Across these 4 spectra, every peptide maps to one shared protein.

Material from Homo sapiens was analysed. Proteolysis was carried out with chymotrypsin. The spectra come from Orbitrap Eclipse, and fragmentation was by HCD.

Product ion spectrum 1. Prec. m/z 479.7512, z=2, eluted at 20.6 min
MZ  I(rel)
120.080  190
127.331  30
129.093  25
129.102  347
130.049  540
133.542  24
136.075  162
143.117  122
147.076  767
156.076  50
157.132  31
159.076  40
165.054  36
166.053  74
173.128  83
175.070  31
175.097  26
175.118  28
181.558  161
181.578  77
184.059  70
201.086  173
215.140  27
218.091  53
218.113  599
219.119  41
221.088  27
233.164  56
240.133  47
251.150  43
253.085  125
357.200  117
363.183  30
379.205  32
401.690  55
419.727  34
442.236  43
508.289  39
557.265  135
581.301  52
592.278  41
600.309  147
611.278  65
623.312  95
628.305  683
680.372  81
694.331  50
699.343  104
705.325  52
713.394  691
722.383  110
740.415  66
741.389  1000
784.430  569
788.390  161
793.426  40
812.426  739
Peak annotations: 147.076 is y1 +Q | 218.113 is y2 +A | 788.390 is y7 | 442.236 is b4 | 557.265 is b5 +D | 628.305 is b6 +A | 741.389 is b7 +I | 812.426 is b8 +A | 130.049 is y1-NH3 | 201.086 is y2-NH3 | 611.278 is b6-NH3 | 143.117 is a2 | 600.309 is a6 | 713.394 is a7 | 784.430 is a8
Top hit: GIDRDAIAQ, 99%

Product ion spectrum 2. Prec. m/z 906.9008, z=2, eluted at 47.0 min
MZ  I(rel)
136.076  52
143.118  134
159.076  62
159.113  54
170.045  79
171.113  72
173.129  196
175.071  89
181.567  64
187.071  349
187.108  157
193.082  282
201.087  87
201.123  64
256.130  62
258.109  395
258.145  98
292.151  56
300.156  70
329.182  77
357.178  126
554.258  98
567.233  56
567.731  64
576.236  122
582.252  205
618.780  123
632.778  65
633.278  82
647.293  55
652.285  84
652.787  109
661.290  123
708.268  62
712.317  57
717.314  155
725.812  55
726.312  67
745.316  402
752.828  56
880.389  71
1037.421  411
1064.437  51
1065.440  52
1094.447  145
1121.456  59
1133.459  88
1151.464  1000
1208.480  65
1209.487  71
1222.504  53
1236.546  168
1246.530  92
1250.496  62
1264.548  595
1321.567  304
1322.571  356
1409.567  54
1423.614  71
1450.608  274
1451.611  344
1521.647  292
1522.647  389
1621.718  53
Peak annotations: 193.082 is y2 +SS | 292.151 is y3 +V | 201.123 is b2 +TV | 582.252 is b5 +EDH | 745.316 is b6 +Y | 1037.421 is b8 +YE | 1094.447 is b9 +G | 1151.464 is b10 +G | 576.236 is b10 2+ | 1264.548 is b11 +I | 632.778 is b11 2+ | 1321.567 is b12 +G | 661.290 is b12 2+ | 1450.608 is b13 +E | 725.812 is b13 2+ | 1521.647 is b14 +A | 175.071 is y2-H2O | 1133.459 is b10-H2O | 567.233 is b10-H2O 2+ | 1246.530 is b11-H2O | 652.285 is b12-H2O 2+ | 173.129 is a2 | 554.258 is a5 | 1236.546 is a11 | 143.118 is GI-CO internal | 159.076 is EG-CO internal | 159.113 is VS-CO internal | 171.113 is GI internal | 187.071 is EG internal | 187.108 is VS internal | 201.087 is EA internal | 258.109 is GEA internal | 258.145 is AVS internal | 300.156 is IGE internal | 357.178 is EGGI internal | 136.076 is Y immonium | 567.731 is b10-H2O 2+ 13C | 633.278 is b11 2+ 13C | 652.787 is b12-H2O 2+ 13C | 726.312 is b13 2+ 13C | 1322.571 is b12 13C | 1451.611 is b13 13C | 1522.647 is b14 13C
Top hit: TVEDHYYEGGIGEAVSS, 99%

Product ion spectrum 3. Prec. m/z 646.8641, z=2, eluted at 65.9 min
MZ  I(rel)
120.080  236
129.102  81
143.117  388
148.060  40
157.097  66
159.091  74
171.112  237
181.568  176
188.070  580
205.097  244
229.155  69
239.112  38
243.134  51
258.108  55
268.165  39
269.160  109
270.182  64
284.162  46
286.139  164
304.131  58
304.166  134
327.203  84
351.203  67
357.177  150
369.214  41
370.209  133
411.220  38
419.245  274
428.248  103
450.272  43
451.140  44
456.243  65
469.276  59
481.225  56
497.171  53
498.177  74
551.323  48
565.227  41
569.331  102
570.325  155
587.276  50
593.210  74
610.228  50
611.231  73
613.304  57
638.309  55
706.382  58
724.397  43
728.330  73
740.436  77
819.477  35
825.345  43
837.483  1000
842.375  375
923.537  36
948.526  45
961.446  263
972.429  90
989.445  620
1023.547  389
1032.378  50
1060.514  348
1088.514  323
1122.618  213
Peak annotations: 269.160 is y2 +HL | 370.209 is y3 +T | 469.276 is y4 +V | 570.325 is y5 +T | 740.436 is y7 +GI | 837.483 is y8 +P | 419.245 is y8 2+ | 1023.547 is y10 +GE | 1122.618 is y11 +V | 171.112 is b2 +AV | 270.182 is b3 +V | 327.203 is b4 +G | 456.243 is b5 +E | 819.477 is y8-H2O | 948.526 is y9-H2O | 143.117 is a2 | 428.248 is a5 | 268.165 is PGI internal | 286.139 is VGE internal | 369.214 is PGIT internal | 569.331 is PGITVT internal
Top hit: AVVGEPGITVTHL, 99%

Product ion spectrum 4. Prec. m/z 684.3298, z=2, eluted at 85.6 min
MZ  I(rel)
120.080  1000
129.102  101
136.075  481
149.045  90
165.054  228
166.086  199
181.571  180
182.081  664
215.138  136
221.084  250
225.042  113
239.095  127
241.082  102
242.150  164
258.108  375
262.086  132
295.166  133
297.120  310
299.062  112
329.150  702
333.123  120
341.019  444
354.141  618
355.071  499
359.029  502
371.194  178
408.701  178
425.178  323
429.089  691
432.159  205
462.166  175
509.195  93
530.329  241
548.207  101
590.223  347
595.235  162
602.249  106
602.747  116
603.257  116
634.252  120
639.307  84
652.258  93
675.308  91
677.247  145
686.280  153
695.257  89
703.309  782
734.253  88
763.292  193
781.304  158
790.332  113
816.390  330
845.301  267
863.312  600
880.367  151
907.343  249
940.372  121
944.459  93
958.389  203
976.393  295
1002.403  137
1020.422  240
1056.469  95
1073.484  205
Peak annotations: 182.081 is y1 +Y | 295.166 is y2 +I | 262.086 is b2 +NM[+15.9949] | 333.123 is b3 +A | 462.166 is b4 +E | 590.223 is b5 +Q | 703.309 is b6 +I | 816.390 is b7 +I | 944.459 is b8 +Q | 1073.484 is b9 +E | 639.307 is b6-CH4SO | 686.280 is b6-NH3 | 1056.469 is b9-NH3 | 371.194 is EQI internal | 136.075 is Y immonium
Top hit: NM[+15.9949]AEQIIQEIY, 99%

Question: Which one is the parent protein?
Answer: Transketolase (TKT, P29401).

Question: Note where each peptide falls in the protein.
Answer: NMAEQIIQEIY (265-275), TVEDHYYEGGIGEAVSS (558-574), AVVGEPGITVTHL (575-587), GIDRDAIAQ (606-614).

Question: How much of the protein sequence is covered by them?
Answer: Together they cover 50 out of 623 residues (8%).